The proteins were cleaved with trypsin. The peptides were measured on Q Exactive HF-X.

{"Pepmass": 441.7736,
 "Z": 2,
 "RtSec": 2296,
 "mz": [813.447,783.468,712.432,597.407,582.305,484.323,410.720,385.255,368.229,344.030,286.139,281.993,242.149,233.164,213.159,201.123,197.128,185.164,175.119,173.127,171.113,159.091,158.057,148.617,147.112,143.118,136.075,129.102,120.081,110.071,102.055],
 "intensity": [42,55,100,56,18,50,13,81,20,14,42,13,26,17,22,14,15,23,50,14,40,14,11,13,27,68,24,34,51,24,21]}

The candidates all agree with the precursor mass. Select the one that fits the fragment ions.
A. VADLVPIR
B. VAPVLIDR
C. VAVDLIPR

Answer: A, VADLVPIR.

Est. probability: 0.99
Matched peaks:
143.12 → a2
171.11 → b2
175.12 → y1
185.16 → internal LV-CO
197.13 → internal VP
213.16 → internal LV
286.14 → b3
368.23 → y3-NH3
385.26 → y3
484.32 → y4
597.41 → y5
712.43 → y6
783.47 → y7